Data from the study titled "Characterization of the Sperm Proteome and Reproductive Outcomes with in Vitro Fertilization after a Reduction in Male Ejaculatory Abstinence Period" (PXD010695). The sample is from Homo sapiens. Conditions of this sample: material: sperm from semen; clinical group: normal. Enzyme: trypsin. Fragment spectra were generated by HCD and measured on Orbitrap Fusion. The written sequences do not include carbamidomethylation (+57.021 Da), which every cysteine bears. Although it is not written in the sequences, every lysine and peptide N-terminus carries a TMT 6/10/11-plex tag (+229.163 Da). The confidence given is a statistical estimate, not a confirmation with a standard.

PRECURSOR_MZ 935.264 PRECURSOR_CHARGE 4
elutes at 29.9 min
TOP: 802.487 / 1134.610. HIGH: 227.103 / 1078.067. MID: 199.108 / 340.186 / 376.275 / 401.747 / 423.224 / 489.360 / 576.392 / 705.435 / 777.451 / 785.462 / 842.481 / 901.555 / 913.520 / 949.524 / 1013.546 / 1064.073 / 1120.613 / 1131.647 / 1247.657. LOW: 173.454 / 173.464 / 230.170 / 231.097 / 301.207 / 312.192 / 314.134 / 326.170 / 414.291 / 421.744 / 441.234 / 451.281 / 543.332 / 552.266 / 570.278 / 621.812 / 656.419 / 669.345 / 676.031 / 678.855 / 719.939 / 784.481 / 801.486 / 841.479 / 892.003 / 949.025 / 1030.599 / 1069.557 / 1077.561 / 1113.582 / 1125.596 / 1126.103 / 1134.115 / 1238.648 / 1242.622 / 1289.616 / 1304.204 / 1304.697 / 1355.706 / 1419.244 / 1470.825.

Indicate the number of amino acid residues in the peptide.
Number of residues: 28.

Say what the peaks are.
802.49 = y5; 1134.61 = b17(2+); 1078.07 = b16(2+); 227.10 = PE internal; 913.52 = b7; 576.39 = y3; 1247.66 = b19(2+); 401.75 = y5(2+); 376.28 = y1; 901.56 = y6; 842.48 = b6; 340.19 = ELP internal; 705.44 = y4; 199.11 = PE-28 internal; 1013.55 = b15(2+); 785.46 = b5; 1131.65 = y8; 489.36 = y2; 777.45 = b11(2+); 949.52 = b14(2+) iso1; 719.94 = b10(2+); 1126.10 = b17-17(2+); 230.17 = cleaved tag; 841.48 = b12(2+); 1304.70 = b20(2+) iso1; 1419.24 = b22(2+); 949.03 = b14(2+); 570.28 = PEITE internal; 892.00 = b13(2+); 543.33 = b3; 1069.56 = b16-17(2+); 1030.60 = y7; 231.10 = TE internal; 441.23 = PEIT internal; 1470.83 = y11; 1125.60 = b17-18(2+); 656.42 = b4; 451.28 = y6(2+); 326.17 = EVP internal; 314.13 = PES internal; 1304.20 = b20(2+); 784.48 = y5-18; 414.29 = b2; 1238.65 = b19-18(2+); 669.35 = PEITEV internal; 301.21 = b1

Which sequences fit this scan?
1) ALELEGAPAKDQTNEELPEITEVPESIK 99%

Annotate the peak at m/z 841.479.
The peak at m/z 841.479 is b12(2+): the first 12 residues (ALELEGAPAKDQ), charge 2+.

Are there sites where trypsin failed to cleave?
1, namely after K10.

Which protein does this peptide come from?
CMT1A duplicated region transcript 15 protein (CDRT15, Q96T59), residues 117 to 144.

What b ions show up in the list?
b1, b2, b3, b4, b5, b6, b7, b10, b11, b12, b13, b14, b15, b16, b17, b19, b20 and b22.